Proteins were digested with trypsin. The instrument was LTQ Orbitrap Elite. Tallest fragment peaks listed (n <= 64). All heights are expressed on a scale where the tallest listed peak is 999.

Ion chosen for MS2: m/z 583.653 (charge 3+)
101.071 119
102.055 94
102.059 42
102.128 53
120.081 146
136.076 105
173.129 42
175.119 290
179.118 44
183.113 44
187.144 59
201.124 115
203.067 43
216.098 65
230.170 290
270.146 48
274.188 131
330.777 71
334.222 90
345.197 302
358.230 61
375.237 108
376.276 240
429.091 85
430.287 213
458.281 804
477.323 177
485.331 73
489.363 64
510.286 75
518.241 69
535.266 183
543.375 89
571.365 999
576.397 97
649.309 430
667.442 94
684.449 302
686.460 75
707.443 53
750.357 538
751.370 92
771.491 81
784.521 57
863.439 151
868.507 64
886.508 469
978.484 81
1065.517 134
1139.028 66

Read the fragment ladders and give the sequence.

Charge 3+ and m/z 583.653 put the neutral mass of the precursor at 1747.937 Da.

y-ion ladder, read starting at the C-terminus, from H2O plus a proton (19.018):
y1 175.119: +156.101 = R
y2 274.188: +99.069 = V
y3 375.237: +101.049 = T
y4 535.266: +160.029 = C(+57.02)
y5 649.309: +114.043 = N
y6 750.357: +101.048 = T
y7 863.439: +113.082 = L/I
Subtract the last y ion from the whole peptide (MH+): 885.51 = an open gap

b ladder from the N-terminus, baseline proton = 1.007:
b1 345.197: +344.190 = D with the terminal +229.16
b2 458.281: +113.084 = L/I
b3 571.365: +113.084 = L/I
b4 684.449: +113.084 = L/I
b6 886.508: +202.059 = a gap (could be A + M, or D + S, in either order)

Reading, N- to C-terminus: [TMT6plex]-DLLL{202.059}LTNC[Carbamidomethyl]TVR (unresolved stretches are given as masses). Any L could be I.

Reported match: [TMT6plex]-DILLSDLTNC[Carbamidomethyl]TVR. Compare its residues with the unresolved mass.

202.059 = SD (calculated 202.059)
Peptide mass: 1747.934 Da (calculated).

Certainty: confident, 99%
Marked peaks:
173.129,internal LS-28
175.119,y1
179.118,y3-18(2+)
183.113,internal LS-18
201.124,internal LS
203.067,internal SD
216.098,internal TN
230.170,cleaved tag
274.188,y2
345.197,b1
375.237,y3
430.287,a2
458.281,b2
518.241,y4-17
535.266,y4
543.375,a3
571.365,b3
649.309,y5
684.449,b4
750.357,y6
863.439,y7
868.507,b6-18
886.508,b6